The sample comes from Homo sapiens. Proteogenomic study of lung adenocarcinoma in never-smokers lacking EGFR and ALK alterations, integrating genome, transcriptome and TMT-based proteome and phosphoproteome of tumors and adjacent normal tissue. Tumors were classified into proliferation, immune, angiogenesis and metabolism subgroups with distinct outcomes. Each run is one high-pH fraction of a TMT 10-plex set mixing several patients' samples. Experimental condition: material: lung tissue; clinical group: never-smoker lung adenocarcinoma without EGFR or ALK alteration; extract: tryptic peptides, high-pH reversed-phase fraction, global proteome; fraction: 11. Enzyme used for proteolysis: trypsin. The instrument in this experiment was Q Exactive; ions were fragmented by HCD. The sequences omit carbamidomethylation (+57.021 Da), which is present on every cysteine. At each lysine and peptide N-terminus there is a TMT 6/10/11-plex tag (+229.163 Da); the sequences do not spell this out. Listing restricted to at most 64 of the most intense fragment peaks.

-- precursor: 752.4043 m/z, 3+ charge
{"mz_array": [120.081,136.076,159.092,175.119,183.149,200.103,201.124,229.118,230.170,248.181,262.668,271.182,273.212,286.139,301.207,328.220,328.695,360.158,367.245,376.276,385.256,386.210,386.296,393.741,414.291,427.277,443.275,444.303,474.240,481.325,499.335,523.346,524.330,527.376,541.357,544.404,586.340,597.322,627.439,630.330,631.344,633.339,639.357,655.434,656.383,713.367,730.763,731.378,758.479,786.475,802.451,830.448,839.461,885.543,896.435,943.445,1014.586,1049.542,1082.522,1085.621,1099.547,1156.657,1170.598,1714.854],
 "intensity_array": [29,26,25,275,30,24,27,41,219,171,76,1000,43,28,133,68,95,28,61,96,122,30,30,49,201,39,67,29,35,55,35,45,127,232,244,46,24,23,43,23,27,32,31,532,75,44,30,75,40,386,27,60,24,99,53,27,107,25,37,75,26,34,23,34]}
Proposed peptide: ALLQMVEAAGAAEDDPLRR
Confidence: 0.99
Other possibilities: nothing close
PTMs: only the fixed ones; Elemental formula: C93[13C]4H164N27[15N]O31S; Error: -1.4 ppm; Explained intensity: 76%; Protein: Anion exchange protein 2 (SLC4A2, P04920); Residues: 659-677; Measured neutral mass: 2254.191 Da
Fragment matches:
271.182	y4++
655.434	b4
786.475	b5
175.119	y1
541.357	y4
527.376	b3
230.170	tag ion
414.291	b2
301.207	b1
524.330	y4-NH3
1014.586	b7
885.543	b6
328.695	y5++
262.668	y4-NH3++
656.383	y5
1085.621	b8
367.245	internal PLR
523.346	y4-H2O
627.439	a4
273.212	a1
229.118	internal VE
758.479	a5
427.277	y3-NH3
1082.522	y10-NH3
1714.854	b15
1156.657	b9
639.357	y5-NH3
386.210	y6++
386.296	a2
444.303	y3
360.158	internal MVE
201.124	internal VE-CO
1099.547	y10
200.103	internal AAG